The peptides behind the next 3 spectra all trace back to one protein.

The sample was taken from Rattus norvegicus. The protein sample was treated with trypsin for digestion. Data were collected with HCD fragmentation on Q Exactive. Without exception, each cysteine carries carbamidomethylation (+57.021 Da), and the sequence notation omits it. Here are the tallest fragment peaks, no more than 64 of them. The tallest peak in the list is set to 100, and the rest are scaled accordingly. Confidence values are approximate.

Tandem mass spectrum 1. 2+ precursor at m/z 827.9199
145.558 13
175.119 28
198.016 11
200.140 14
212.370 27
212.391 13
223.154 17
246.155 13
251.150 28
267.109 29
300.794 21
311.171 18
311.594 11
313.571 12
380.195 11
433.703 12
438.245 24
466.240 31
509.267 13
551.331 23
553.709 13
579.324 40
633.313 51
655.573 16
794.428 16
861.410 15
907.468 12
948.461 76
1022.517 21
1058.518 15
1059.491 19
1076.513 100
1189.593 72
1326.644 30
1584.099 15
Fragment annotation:
  1076.513 y9
  948.461 y8
  1189.593 y10
  633.313 y5
  579.324 b5
  466.240 b4
  1326.644 y11
  267.109 int(EH)
  251.150 int(HL)
  175.119 y1
  438.245 a4
  551.331 a5
  1022.517 b9
  1059.491 y9-NH3
  311.171 b3-H2O
  223.154 int(HL-CO)
  794.428 b7
  1058.518 y9-H2O
  861.410 y7
  200.140 b2
  246.155 y2
  380.195 int(EHL)
Candidate: AKEHLQSLDINCAR - confident

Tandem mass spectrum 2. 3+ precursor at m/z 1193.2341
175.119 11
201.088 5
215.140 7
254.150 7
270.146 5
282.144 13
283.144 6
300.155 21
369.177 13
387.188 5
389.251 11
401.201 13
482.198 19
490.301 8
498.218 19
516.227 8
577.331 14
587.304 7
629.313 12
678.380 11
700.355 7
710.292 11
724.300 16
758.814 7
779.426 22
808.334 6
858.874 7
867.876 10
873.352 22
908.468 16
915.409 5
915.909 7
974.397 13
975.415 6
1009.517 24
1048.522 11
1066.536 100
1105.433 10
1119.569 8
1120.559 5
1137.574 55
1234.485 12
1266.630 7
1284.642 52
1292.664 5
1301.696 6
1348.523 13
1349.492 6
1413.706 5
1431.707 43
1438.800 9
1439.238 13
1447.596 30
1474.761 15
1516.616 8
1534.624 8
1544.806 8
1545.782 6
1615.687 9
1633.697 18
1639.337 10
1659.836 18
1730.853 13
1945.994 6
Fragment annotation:
  1066.536 y10
  1137.574 y11
  1284.642 y12
  1431.707 y13
  1447.596 b12
  1009.517 y9
  779.426 y7
  873.352 b7
  300.155 int(LAD)
  482.198 b4
  1633.697 b14
  1659.836 y15
  724.300 b12²⁺
  908.468 y8
  577.331 y5
  401.201 int(TLAD)
  1348.523 b11
  1730.853 y16
  974.397 b8
  1234.485 b10
  389.251 y3
  175.119 y1
  710.292 b6
  1048.522 y10-H2O
  678.380 y6
  1105.433 b9
  867.876 b15²⁺
  1615.687 b14-H2O
  1544.806 y14
  490.301 y4
  1534.624 b13
  1516.616 b13-H2O
  1119.569 y11-H2O
  858.874 b15-H2O²⁺
  215.140 int(TL)
  915.909 b16-NH3²⁺
  1266.630 y12-H2O
  758.814 b13-H2O²⁺
  1413.706 y13-H2O
  1120.559 y11-NH3
  915.409 b16-H2O²⁺
Candidate: HSQEPMYTMENVSVTLADLFFAGTETTSTTLR - confident

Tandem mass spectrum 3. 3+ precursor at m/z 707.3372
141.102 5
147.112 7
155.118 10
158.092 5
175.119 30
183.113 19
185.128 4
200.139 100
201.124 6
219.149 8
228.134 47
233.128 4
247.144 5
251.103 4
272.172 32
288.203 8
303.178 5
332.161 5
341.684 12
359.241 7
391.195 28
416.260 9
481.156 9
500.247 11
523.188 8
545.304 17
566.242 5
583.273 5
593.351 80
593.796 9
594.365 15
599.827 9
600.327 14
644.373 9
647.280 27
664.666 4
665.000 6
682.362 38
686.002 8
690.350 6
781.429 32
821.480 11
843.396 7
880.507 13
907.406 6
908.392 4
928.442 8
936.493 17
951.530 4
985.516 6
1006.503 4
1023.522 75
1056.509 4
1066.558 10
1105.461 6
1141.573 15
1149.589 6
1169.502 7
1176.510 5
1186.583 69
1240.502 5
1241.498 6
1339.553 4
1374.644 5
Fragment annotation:
  682.362 y5
  781.429 y6
  175.119 y1
  647.280 b5
  545.304 y4
  880.507 y7
  341.684 y5²⁺
  500.247 b4
  1066.558 y9
  416.260 y3
  686.002 precursor-CH4SO³⁺
  523.188 int(DM[+15.9949]PY)
  843.396 b7-CH4SO
  1241.498 b10 isotope
  1105.461 b9-CH4SO
  907.406 b7
  303.178 y2
  158.092 y1-NH3
  1240.502 b10
  951.530 y8
  1339.553 b11
Candidate: DRLDM[+15.9949]PYM[+15.9949]DAVVHEIQR - confident
Looks chimeric with: NLYSDDIPHALR (2+), giving b2 228.134, y2 288.203, y3 359.241, b3 391.195, y5 593.351, y8 936.493, y9 1023.522, y10 1186.583

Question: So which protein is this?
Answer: Cytochrome P450 2E1 (Cyp2e1, P05182).

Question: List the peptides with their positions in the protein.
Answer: AKEHLQSLDINCAR (250-263), HSQEPMYTMENVSVTLADLFFAGTETTSTTLR (278-309), DRLDMPYMDAVVHEIQR (343-359).

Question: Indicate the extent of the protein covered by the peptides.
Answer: 63 of the 493 residues, or 13%.